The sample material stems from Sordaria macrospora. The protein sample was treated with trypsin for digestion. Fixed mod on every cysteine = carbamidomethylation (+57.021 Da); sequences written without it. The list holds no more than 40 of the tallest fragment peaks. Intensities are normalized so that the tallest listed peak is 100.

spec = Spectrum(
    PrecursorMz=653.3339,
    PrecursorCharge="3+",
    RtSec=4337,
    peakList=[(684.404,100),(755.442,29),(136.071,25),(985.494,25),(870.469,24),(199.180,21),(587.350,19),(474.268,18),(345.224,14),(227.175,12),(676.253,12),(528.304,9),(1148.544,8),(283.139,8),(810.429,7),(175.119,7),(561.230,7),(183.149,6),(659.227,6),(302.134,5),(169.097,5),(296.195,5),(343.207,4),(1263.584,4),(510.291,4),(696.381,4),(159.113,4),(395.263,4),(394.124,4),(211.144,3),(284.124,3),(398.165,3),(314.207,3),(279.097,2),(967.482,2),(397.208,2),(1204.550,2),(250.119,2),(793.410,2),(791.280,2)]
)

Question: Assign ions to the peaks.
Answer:
y1 +R: 175.119
y3 +GI: 345.224
y4 +E: 474.268
y5 +L: 587.350
y6 +P: 684.404
y7 +A: 755.442
y8 +D: 870.469
y9 +D: 985.494
b2 +LL: 227.175
b3 +S: 314.207
b5 +VD: 528.304
b8 +PAN: 810.429
y9-H2O: 967.482
b3-H2O: 296.195
b4-H2O: 395.263
b5-H2O: 510.291
b8-NH3: 793.410
a2: 199.180
PA internal: 169.097
PL-CO internal: 183.149
PL internal: 211.144
YD internal: 279.097
PAN internal: 283.139
DPA internal: 284.124
SVD internal: 302.134
YDD internal: 394.124
DAPL internal: 397.208
DPAN internal: 398.165
PANYD internal: 561.230
PANYDD internal: 676.253

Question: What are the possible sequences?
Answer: LLSVDPANYDDAPLEGIR
Posterior probability: 99%

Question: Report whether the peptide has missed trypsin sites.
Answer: Zero.

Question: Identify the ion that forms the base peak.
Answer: The peak at m/z 684.404 belongs to y6, i.e. the last 6 residues (PLEGIR), charge 1+.

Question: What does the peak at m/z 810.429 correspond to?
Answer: The m/z 810.429 peak is b8, meaning the first 8 residues (LLSVDPAN), charge 1+.

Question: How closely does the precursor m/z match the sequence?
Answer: With a calculated m/z of 653.3337, the error comes to +0.3 ppm.